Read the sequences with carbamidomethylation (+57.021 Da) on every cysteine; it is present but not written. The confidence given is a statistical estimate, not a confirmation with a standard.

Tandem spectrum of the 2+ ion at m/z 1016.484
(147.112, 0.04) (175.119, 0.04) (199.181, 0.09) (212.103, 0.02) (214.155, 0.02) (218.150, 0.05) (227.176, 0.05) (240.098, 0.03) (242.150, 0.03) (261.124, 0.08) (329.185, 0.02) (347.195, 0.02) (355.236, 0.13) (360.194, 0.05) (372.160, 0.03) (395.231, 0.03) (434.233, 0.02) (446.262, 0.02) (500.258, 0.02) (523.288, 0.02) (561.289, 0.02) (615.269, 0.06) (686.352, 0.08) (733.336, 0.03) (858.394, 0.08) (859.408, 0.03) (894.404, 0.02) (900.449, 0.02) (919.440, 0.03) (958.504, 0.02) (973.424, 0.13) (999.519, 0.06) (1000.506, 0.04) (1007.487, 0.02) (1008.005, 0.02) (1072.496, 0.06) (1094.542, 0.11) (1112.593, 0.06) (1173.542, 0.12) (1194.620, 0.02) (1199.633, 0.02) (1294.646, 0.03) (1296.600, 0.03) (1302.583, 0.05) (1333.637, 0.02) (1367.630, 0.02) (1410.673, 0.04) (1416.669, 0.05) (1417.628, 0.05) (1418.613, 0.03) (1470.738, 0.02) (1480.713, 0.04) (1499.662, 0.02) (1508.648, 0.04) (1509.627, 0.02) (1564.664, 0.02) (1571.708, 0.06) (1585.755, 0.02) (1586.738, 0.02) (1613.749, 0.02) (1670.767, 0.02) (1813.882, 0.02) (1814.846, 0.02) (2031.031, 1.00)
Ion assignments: 147.112 = y1 +K, 395.231 = y3 +TF, 523.288 = y4 +Q, 686.352 = y5 +Y, 858.394 = y7 +GD, 973.424 = y8 +D, 1072.496 = y9 +V, 1173.542 = y10 +T, 1302.583 = y11 +E, 1417.628 = y12 +N[Deamidated], 1564.664 = y13 +M[Oxidation], 227.176 = b2 +LI, 355.236 = b3 +Q, 859.408 = b7, 894.404 = y15-H2O++, 199.181 = a2, 1007.487 = parent-H2O++
Best hit: LIQLM[Oxidation]N[Deamidated]ETVDGDYQTFK
Probability: 0.99
Modifications: oxidation on M5 and deamidation on N6
Calculated mass: 2030.9507 Da
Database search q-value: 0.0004
Neutral mass: 2030.953 Da
Residues whose order the peaks leave open: G11-D12, T15-F16

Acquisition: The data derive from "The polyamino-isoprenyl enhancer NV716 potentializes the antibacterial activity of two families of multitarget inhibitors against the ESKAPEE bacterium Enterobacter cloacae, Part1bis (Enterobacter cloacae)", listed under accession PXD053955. The specimen is from Enterobacter cloacae. Cells treated overnight with probe plus NV716 were bead-lysed, clicked to desthiobiotin-PEG3-azide and enriched on streptavidin. Proteins ran briefly into a NuPAGE gel and were trypsin digested. LC-MS/MS ran on a Q Exactive Plus with HCD, label-free quantification. Sample details: strain: ATCC 23355; material: cell lysate; extract: streptavidin enrichment of click-labelled proteins. Enzyme: trypsin. Analysis was carried out on Q Exactive Plus. Fragment m/z values are singly charged equivalents where a charge could be assigned, and as recorded otherwise.